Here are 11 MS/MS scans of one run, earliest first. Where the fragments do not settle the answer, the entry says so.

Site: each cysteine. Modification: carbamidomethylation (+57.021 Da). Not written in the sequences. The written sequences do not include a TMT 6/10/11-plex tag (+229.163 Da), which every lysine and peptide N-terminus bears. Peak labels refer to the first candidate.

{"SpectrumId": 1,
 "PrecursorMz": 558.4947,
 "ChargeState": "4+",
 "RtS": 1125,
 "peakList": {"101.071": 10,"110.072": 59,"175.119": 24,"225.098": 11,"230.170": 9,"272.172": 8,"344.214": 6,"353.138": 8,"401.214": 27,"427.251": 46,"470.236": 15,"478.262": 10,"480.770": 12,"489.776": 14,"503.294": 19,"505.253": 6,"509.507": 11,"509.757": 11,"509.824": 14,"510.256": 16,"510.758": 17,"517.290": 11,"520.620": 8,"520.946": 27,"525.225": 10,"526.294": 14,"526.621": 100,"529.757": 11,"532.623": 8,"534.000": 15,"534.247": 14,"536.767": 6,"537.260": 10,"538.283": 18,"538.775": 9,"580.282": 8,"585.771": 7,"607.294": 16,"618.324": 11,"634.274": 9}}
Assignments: 175.119: y1 | 401.214: y3 | 353.138: y5 2+ | 344.214: b1 | 525.225: b2 | 470.236: y4-H3PO4 | 607.294: y5-H3PO4 | 536.767: y9-H3PO4 2+ | 580.282: y10-H3PO4 2+ | 427.251: b2-H3PO4 | 634.274: b9-H2O 2+ | 534.000: p-H3PO4 4+ | 101.071: Imm-Q | 110.072: Imm-H | 230.170: intact tag | 534.247: p-H3PO4 4+ isotope
Sequences that fit:
#1 NT[Phospho]PSQHSHSIQHS[Phospho]PER [very strong]
Calculated monoisotopic mass: 2229.9521 Da

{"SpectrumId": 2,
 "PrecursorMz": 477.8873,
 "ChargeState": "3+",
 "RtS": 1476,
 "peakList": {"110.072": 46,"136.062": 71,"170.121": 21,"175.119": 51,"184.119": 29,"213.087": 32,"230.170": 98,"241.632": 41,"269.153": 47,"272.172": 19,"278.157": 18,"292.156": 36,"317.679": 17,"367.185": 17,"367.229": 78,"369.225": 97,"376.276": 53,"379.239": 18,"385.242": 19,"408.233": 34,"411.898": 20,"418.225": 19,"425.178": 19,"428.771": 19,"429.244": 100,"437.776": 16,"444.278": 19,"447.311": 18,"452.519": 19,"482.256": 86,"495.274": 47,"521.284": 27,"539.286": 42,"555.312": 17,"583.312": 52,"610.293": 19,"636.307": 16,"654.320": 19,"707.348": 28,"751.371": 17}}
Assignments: 175.119: y1 | 272.172: y2 | 369.225: y3 | 425.178: y7 2+ | 367.229: b1 | 184.119: b1 2+ | 482.256: b2 | 241.632: b2 2+ | 292.156: b3 2+ | 654.320: y6-H3PO4 | 751.371: y7-H3PO4 | 555.312: a3 | 213.087: internal-PD | 110.072: Imm-H | 230.170: intact tag
Sequences that fit:
#1 HDTPDTS[Phospho]PPR [strong]
Calculated monoisotopic mass: 1430.6394 Da

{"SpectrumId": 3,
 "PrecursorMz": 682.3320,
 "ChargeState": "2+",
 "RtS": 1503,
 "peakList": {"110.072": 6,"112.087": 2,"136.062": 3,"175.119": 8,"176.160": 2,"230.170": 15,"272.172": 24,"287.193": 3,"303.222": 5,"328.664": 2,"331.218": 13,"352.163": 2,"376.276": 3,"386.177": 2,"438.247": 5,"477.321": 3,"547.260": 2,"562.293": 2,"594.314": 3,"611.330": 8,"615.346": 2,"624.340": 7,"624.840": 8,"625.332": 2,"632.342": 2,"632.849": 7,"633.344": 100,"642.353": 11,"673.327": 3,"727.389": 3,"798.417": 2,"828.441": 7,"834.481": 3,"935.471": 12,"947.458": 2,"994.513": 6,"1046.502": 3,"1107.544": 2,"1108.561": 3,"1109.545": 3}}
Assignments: 175.119: y1 | 272.172: y2 | 331.218: b1 | 727.389: b5 | 828.441: b6 | 438.247: y4-H3PO4 | 935.471: y9-H3PO4 | 994.513: b8-H3PO4 | 303.222: a1 | 633.344: p-H3PO4 2+ | 673.327: p-H2O 2+ | 112.087: Imm-R-NH3 | 230.170: intact tag
Sequences that fit:
#1 TPGNQTPS[Phospho]PR [very strong]
Calculated monoisotopic mass: 1362.6496 Da

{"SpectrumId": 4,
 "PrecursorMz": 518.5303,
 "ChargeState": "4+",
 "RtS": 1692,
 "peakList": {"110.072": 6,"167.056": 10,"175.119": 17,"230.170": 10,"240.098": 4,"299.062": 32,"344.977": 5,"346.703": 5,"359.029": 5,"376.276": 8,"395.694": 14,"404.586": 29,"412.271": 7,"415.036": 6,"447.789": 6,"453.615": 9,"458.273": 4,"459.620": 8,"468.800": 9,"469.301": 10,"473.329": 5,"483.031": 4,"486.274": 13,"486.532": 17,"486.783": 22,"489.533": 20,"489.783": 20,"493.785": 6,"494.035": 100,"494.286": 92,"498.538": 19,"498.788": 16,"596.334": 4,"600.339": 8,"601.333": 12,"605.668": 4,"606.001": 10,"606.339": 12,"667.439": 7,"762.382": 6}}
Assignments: 175.119: y1 | 601.333: y5 | 404.586: y8 3+ | 606.339: b4 | 486.274: y4-H2O | 762.382: b6-H3PO4 | 494.035: p-H3PO4 4+ | 230.170: intact tag | 494.286: p-H3PO4 4+ isotope
Sequences that fit:
#1 SSTTSS[Phospho]PKRPSLER [weak]
#2 S[Phospho]STTSSPKRPSLER [very weak]
#3 SSTTS[Phospho]SPKRPSLER [very weak]
#4 SS[Phospho]TTSSPKRPSLER [very weak]
Localization is not certain.

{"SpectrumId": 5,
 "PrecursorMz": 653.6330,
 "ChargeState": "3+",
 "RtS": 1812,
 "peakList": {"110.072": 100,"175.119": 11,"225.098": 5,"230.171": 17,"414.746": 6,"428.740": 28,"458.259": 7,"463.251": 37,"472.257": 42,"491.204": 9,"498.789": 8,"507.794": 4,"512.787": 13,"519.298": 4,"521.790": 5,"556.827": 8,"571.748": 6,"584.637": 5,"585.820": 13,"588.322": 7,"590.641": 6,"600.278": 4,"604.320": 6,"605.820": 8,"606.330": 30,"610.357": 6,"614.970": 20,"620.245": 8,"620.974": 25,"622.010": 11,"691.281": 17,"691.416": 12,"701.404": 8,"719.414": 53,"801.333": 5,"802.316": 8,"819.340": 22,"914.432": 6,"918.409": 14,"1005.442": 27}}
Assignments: 175.119: y1 | 519.298: b3 | 606.330: b4 | 719.414: b5 | 428.740: b6 2+ | 472.257: b7 2+ | 521.790: b8 2+ | 585.820: b9 2+ | 491.204: y4-H3PO4 | 620.245: y5-H3PO4 | 691.281: y6-H3PO4 | 819.340: y7-H3PO4 | 918.409: y8-H3PO4 | 1005.442: y9-H3PO4 | 588.322: b4-H2O | 701.404: b5-H2O | 463.251: b7-H2O 2+ | 512.787: b8-H2O 2+ | 691.416: a5 | 620.974: p-H3PO4 3+ | 225.098: internal-HS | 110.072: Imm-H | 230.171: intact tag
Sequences that fit:
#1 TSTSLHSVQAESCS[Phospho]R [weak]
#2 TSTSLHSVQAES[Phospho]CSR [weak]
Localization is not certain.

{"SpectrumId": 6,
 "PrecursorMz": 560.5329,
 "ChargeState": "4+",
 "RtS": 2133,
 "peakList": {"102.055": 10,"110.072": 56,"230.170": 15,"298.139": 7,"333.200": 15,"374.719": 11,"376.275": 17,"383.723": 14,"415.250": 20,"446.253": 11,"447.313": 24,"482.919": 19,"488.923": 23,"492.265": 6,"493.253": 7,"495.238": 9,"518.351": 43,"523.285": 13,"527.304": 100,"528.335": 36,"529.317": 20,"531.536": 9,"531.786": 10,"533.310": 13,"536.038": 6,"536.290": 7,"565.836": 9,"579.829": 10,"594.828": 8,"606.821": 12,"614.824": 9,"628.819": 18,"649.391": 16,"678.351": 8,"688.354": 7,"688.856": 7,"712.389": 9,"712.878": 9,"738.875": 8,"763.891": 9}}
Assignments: 376.275: y1 | 447.313: y2 | 518.351: y3 | 649.391: y4 | 415.250: b2 | 528.335: b3 | 333.200: b4 2+ | 383.723: b5 2+ | 492.265: y8-H3PO4 2+ | 688.354: y11-H3PO4 2+ | 738.875: y12-H3PO4 2+ | 374.719: b5-H2O 2+ | 678.351: b11-H3PO4 2+ | 536.038: p-H3PO4 4+ | 110.072: Imm-H | 230.170: intact tag | 536.290: p-H3PO4 4+ isotope | 688.856: y11-H3PO4 2+ isotope
Sequences that fit:
#1 NAIHTYTQAGS[Phospho]HMAAK [moderate]
#2 NAIHTYT[Phospho]QAGSHMAAK [very weak]
Localization is not certain.

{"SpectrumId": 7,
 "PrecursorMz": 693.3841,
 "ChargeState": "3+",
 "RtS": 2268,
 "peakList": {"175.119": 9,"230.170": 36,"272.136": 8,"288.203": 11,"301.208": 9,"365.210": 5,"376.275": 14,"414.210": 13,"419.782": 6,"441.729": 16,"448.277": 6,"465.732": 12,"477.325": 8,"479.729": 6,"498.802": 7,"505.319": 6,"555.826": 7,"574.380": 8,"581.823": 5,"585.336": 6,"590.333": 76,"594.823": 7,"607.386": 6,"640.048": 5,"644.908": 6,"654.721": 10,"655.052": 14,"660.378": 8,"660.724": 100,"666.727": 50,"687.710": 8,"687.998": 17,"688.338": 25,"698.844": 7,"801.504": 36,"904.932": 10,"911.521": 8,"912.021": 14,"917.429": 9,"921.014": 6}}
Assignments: 376.275: y1 | 477.325: y2 | 801.504: y5 | 301.208: b1 | 448.277: b2 | 585.336: b3 | 498.802: b7 2+ | 555.826: b8 2+ | 590.333: b9-H3PO4 2+ | 660.724: p-H3PO4 3+ | 687.710: p-NH3 3+ | 230.170: intact tag
Sequences that fit:
#1 AFHAALRNS[Phospho]PINTK [very strong]
Calculated monoisotopic mass: 2077.1240 Da

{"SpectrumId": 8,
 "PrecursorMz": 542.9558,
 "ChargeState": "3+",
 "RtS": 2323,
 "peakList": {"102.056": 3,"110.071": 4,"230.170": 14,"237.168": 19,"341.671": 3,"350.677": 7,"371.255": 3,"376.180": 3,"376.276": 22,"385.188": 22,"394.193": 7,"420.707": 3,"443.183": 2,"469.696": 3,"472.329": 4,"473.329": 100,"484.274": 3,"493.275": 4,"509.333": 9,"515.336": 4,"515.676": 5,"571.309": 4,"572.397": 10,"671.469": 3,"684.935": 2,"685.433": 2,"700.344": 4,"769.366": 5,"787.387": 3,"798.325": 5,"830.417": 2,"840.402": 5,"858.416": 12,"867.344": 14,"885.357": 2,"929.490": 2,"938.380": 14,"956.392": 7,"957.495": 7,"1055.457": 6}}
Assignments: 376.276: y1 | 473.329: y2 | 237.168: y2 2+ | 572.397: y3 | 671.469: y4 | 798.325: b5 | 885.357: b6 | 956.392: b7 | 1055.457: b8 | 484.274: b3-H3PO4 | 571.309: b4-H3PO4 | 700.344: b5-H3PO4 | 867.344: b6-H2O | 858.416: b7-H3PO4 | 938.380: b7-H2O | 102.056: Imm-E | 230.170: intact tag
Sequences that fit:
#1 NAS[Phospho]SESAVVPK [moderate]
#2 NASS[Phospho]ESAVVPK [very weak]
Localization is not certain.

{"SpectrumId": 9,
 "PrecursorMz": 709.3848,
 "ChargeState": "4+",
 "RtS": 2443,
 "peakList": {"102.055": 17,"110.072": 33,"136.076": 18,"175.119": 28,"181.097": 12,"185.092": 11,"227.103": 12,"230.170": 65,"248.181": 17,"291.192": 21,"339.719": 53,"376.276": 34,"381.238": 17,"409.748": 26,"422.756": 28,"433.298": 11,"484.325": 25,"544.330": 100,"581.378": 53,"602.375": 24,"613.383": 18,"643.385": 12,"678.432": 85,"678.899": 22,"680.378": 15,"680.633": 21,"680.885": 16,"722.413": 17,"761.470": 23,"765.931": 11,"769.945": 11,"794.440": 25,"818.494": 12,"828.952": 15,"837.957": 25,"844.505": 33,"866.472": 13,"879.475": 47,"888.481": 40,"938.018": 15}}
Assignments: 175.119: y1 | 484.325: y4 | 581.378: y5 | 291.192: y5 2+ | 678.432: y6 | 339.719: y6 2+ | 544.330: b6 2+ | 643.385: b8 2+ | 678.899: b9 2+ | 722.413: b10 2+ | 765.931: b11 2+ | 794.440: b12 2+ | 837.957: b13 2+ | 888.481: b14 2+ | 938.018: b15 2+ | 761.470: y7-H3PO4 | 381.238: y7-H3PO4 2+ | 828.952: b13-H2O 2+ | 879.475: b14-H2O 2+ | 102.055: Imm-E | 230.170: intact tag
Sequences that fit:
#1 EATAQKPTASSGSTVTT[Phospho]PPPLVR [very strong]
Calculated monoisotopic mass: 2833.4992 Da

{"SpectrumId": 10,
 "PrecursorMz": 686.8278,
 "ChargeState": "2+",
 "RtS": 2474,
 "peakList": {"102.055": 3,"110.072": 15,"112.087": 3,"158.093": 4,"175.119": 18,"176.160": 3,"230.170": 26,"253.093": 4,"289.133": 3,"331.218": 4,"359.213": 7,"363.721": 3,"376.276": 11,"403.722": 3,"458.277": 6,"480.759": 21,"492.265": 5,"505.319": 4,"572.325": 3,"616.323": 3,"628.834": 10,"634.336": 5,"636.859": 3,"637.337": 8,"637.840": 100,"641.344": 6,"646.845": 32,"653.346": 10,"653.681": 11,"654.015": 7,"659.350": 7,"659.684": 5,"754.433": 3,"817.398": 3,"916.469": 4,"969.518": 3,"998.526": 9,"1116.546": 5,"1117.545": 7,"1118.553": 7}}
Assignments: 175.119: y1 | 634.336: y5 | 359.213: b1 | 458.277: b2 | 572.325: b3 | 158.093: y1-NH3 | 289.133: y2-NH3 | 616.323: y5-H2O | 817.398: y7-H3PO4 | 916.469: y8-H3PO4 | 641.344: b4-H3PO4 | 754.433: b5-H3PO4 | 969.518: b7-H3PO4 | 331.218: a1 | 637.840: p-H3PO4 2+ | 102.055: Imm-E | 112.087: Imm-R-NH3 | 230.170: intact tag
Sequences that fit:
#1 EVNS[Phospho]LSQMR [weak]
#2 EVNSLS[Phospho]QMR [weak]
Localization is not certain.

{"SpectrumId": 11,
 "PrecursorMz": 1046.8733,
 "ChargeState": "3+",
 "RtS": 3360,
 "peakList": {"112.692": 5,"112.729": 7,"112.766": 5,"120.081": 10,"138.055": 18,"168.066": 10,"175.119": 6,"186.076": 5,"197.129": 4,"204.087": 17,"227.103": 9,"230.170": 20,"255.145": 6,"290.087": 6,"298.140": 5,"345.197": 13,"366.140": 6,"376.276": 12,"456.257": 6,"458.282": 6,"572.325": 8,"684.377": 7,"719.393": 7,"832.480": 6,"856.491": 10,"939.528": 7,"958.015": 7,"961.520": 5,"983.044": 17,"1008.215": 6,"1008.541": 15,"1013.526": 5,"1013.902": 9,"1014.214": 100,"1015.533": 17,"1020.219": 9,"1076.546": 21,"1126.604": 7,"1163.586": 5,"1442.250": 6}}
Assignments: 175.119: y1 | 456.257: y4 | 1013.526: y9 | 1126.604: y10 | 856.491: y13 2+ | 345.197: b1 | 458.282: b2 | 572.325: b3 | 719.393: b4 | 832.480: b5 | 961.520: b6 | 1076.546: b7 | 1163.586: b8 | 255.145: y2-NH3 | 939.528: y15-H3PO4 2+ | 983.044: y16-H3PO4 2+ | 958.015: b13-H3PO4 2+ | 1014.214: p-H3PO4 3+ | 120.081: Imm-F | 230.170: intact tag
Sequences that fit:
#1 DLNFLEDSPS[Phospho]LKDIMLANQPSPR [strong]
Calculated monoisotopic mass: 3137.5874 Da

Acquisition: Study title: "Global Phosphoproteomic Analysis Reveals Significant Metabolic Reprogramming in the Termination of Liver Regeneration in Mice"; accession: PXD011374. Material from Mus musculus was analysed. Sample conditions: material: liver; extract: phosphopeptides (IMAC enrichment). Digestion of the proteins employed trypsin. Acquired on Q Exactive Plus with HCD.